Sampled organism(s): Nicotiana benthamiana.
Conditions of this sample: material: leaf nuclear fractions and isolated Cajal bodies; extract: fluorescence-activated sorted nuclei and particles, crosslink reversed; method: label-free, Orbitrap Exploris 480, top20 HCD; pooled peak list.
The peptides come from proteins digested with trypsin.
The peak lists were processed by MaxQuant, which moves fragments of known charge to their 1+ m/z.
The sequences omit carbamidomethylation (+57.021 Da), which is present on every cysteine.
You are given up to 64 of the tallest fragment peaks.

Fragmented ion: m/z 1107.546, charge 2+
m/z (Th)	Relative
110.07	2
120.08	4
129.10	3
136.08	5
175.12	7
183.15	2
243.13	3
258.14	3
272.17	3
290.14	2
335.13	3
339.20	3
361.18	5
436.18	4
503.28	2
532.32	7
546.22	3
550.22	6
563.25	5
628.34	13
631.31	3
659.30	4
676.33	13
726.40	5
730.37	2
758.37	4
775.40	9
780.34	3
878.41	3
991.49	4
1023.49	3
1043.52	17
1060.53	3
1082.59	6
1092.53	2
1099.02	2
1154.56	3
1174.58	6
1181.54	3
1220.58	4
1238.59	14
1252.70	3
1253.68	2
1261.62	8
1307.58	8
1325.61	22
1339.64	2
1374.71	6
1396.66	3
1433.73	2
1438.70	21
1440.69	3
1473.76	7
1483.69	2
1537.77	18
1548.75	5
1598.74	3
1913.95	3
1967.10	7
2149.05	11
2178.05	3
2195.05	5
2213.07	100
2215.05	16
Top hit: ELFLLDSGGQYIDGTTDITR
Est. probability: 90%
Competing matches: none close
Modified residues: none
Chemical formula: C97H152N24O35
Bonds covered: 10 of 19
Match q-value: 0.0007
Stretches of unproven order: E1-L2, F3-L4, G9-Q10, D13-T19
Annotation: 120.08 [imm F]; 136.08 [imm Y]; 175.12 [y1]; 243.13 [b2]; 503.28 [b4]; 878.41 [y8]; 991.49 [y9]; 1060.53 [b10]; 1099.02 [precursor-NH3++]; 1154.56 [y10]; 1339.64 [y12]; 1396.66 [y13]; 1483.69 [y14]; 1598.74 [y15]
Likely co-fragmented peptide: DLYGNIVLSGGTTM(ox)FPGIADR (2+, m/z 1107.05): 290.14 [y2]; 361.18 [y3]; 563.25 [b5]; 628.34 [y6]; 676.33 [b6]; 775.40 [y7]; 1023.49 [y9]; 1238.59 [y12]; 1325.61 [y13]; 1438.70 [y14]; 1537.77 [y15]